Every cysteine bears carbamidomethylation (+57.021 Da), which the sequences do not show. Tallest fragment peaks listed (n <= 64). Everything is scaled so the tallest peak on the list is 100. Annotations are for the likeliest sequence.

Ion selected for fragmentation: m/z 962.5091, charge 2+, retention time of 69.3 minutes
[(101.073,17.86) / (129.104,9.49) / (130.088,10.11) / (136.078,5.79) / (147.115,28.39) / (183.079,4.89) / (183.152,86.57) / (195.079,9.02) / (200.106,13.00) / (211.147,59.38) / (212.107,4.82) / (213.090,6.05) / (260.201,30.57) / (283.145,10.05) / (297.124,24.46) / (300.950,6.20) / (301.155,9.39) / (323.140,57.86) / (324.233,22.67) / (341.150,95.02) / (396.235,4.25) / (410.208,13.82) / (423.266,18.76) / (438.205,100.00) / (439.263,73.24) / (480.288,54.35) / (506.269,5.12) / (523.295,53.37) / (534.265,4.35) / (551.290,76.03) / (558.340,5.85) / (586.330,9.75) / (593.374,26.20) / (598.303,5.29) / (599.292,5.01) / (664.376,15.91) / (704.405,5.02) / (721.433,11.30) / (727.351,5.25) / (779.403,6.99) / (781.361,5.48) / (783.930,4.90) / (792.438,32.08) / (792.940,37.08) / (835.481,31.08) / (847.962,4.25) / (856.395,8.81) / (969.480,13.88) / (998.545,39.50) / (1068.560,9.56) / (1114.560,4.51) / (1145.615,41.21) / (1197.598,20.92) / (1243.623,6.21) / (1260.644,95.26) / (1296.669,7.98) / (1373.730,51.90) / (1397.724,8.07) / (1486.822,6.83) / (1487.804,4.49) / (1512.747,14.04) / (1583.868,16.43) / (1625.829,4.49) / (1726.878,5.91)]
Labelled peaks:
y1 147.115
y2 260.201
y3 423.266
y4 480.288
y5 593.374
y6 721.433
y7 835.481
y8 998.545
y9 1145.615
y10 1260.644
y11 1373.730
y12 1486.822
y13 1583.868
y13++ 792.438
b2 213.090
b3 341.150
b4 438.205
b5 551.290
b6 664.376
b7 779.403
y1-H2O 129.104
y1-NH3 130.088
y6-NH3 704.405
y10-NH3 1243.623
y13-NH3++ 783.930
y14-NH3++ 847.962
b2-H2O 195.079
b3-H2O 323.140
b5-NH3 534.265
a4 410.208
a5 523.295
internal PL-CO 183.152
internal PL 211.147
internal PLL 324.233
internal PLLD 439.263
internal PLLDF 586.330
immonium Q 101.073
immonium Y 136.078
y13++ isotope 792.940
Best candidate: [Gln->pyro-Glu]-QTQPLLDFYNQLGYLK (99%)
Modifications: cyclisation to pyroglutamate on the N-terminus | Precursor error: +13.4 ppm | Backbone bonds with an ion: 14 of 15 | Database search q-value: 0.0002 | Source protein: Adenylate kinase (adk, A0A1D2KD15) | Organism: Brochothrix thermosphacta

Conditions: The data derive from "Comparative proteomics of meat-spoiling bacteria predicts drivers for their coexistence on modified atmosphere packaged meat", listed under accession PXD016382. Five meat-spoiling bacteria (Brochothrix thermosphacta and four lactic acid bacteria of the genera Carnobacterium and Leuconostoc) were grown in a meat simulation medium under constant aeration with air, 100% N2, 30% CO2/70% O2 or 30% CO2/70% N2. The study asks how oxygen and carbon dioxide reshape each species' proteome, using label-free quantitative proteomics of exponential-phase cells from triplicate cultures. Recorded for this sample: material: bacterial cells; medium: meat simulation medium; time: exponential growth phase. Protein cleavage by trypsin. The fragmentation method was HCD, and the measurements were made on Q Exactive HF-X.